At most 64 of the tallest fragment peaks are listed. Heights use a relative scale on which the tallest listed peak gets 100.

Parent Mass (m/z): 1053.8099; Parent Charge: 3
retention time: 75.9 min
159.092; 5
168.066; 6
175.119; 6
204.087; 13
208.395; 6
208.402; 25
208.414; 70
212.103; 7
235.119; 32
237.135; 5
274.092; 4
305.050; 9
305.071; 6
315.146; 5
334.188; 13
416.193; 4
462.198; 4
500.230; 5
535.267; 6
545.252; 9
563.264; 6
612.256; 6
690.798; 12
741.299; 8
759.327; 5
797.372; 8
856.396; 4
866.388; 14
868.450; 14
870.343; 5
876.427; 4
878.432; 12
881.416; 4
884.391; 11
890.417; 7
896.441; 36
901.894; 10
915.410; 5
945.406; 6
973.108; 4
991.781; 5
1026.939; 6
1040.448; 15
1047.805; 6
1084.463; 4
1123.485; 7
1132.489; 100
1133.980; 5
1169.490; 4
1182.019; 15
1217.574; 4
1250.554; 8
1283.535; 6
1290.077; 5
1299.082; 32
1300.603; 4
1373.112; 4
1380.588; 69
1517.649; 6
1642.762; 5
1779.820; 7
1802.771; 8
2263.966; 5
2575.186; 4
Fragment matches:
y19++ 1132.489
y11 1380.588
b8 896.441
PH internal 235.119
y22++ 1299.082
y8 1040.448
y20++ 1182.019
a8 868.450
PHV internal 334.188
y11++ 690.798
b8-H2O 878.432
y15++ 901.894
b5-H2O 545.252
b7 797.372
y21++ 1250.554
y15 1802.771
y5 741.299
y19-H2O++ 1123.485
b16 1779.820
b16++ 890.417
PN internal 212.103
y10 1283.535
a5 535.267
p-H2O+++ 1047.805
y12 1517.649
b5 563.264
y4 612.256
y17++ 1026.939
y1 175.119
y16++ 945.406
imm W 159.092
y12++ 759.327
HV internal 237.135
y6 870.343
y26+++ 991.781
y19 2263.966
b3 315.146
b15 1642.762
y22-H2O++ 1290.077
y9 1169.490
PNYS internal 462.198
b16-H2O++ 881.416
b4 416.193
Call: WGATFPHVPNYSPSTHPNEGLEENYC(+57.02)R - near certain, 99%
Mods: carbamidomethylation on C26; Formula: C140H195N39O44S; Calculated monoisotopic mass: 3158.3941 Da; Error: +4.4 ppm; Explained intensity: 72%; Bond coverage: 19 of 26; Protein: Plasminogen (Plg, P20918); Neutral mass: 3158.408 Da; Order not fixed by the main ion series: G2-A3, P9-N10, P13-T15, G20-L21, N24-C26

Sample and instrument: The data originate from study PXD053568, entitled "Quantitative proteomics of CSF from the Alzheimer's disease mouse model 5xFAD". Organism(s): Mus musculus. The study tests how amyloid pathology in the 5xFAD Alzheimer's disease mouse model changes the cerebrospinal fluid proteome, using an improved CSF collection method. CSF from 7-month-old 5xFAD mice and wild-type littermates (n = 5 each) was analysed by label-free LC-MS/MS with both data-dependent and data-independent acquisition. 5 µL CSF digested with LysC/trypsin in ammonium bicarbonate with deoxycholate, reduced and alkylated, STAGE-tip C18 desalting; EASY-nLC 1000, 120 min gradient, Q Exactive HF, DDA and DIA; label-free quantification. Sample details: material: cerebrospinal fluid. Protease for the digest: trypsin. Fragmentation was carried out by HCD, with Q Exactive HF as the instrument.